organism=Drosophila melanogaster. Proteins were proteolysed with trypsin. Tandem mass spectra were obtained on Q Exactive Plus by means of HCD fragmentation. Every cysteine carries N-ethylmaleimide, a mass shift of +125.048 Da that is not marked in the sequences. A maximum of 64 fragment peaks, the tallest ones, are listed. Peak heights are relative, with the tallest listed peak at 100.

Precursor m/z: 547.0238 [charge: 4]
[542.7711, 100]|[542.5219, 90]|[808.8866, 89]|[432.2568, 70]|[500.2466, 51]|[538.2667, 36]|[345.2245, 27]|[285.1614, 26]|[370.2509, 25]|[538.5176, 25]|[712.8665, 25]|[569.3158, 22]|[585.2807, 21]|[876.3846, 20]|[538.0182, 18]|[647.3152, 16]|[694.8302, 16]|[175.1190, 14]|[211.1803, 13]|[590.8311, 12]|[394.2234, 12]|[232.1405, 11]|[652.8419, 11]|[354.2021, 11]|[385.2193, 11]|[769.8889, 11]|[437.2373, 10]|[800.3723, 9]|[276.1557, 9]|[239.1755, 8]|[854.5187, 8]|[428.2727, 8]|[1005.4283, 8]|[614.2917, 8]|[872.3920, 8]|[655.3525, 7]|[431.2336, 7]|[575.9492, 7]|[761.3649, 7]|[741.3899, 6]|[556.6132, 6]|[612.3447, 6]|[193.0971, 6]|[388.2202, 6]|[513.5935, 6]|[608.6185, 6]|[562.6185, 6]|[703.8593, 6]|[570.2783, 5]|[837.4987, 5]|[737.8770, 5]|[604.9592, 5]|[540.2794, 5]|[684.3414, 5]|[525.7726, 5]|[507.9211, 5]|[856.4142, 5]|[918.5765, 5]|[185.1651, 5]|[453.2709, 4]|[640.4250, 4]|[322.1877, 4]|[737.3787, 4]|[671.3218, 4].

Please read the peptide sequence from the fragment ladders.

Precursor m/z 547.0238 at 4+ works out to 2184.066 Da neutral mass.

y-ion ladder, read starting at the C-terminus, from H2O plus a proton (19.018):
y1 175.1190: +156.1012 = R
y2 232.1405: +57.0215 = G
y3 345.2245: +113.0840 = L/I
y4 432.2568: +87.0323 = S
y5 569.3158: +137.0590 = H
y6 684.3414: +115.0256 = D
Difference between MH+ and the last y ion: 1500.73 = an open gap

The b ions, taken from the N-terminus, build up from a proton (1.007):
b? 385.2193: +384.2120 = an open gap
b? 500.2466: +115.0273 = D
b? 647.3152: +147.0686 = F
b? 761.3649: +114.0497 = N
b? 876.3846: +115.0197 = D
b? 1005.4283: +129.0437 = E

From b 1005.4283, y 684.3414 and the neutral mass: 496.31 = an open gap

The steps fix (384.2120 Da)DFNDE(496.31 Da)DHSLGR, where a mass stands for residues that they leave open. L stands for leucine or isoleucine, which have the same mass.

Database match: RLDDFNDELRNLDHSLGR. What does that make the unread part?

384.2120 Da is RLD, whose residues add up to 384.212.
496.31 Da is LRNL, whose residues add up to 496.312.
The whole peptide comes to 2184.067 Da, against 2184.066 measured.

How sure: high, 99%
Peak assignments: 542.7711 p-NH3++++, 542.5219 p-H2O++++, 808.8866 b13++, 432.2568 y4, 500.2466 b4, 345.2245 y3, 285.1614 y5++, 712.8665 y12++, 569.3158 y5, 585.2807 b14+++, 876.3846 b7, 647.3152 b5, 694.8302 b11++, 175.1190 y1, 590.8311 y10++, 394.2234 y10+++, 232.1405 y2, 385.2193 b3, 769.8889 y13++, 437.2373 y11+++, 800.3723 b13-NH3++, 276.1557 y5-H2O++, 1005.4283 b8, 614.2917 b15+++, 655.3525 y11++, 761.3649 b6, 513.5935 y13+++, 562.6185 y14+++, 703.8593 y12-H2O++, 684.3414 y6, 525.7726 y9-NH3++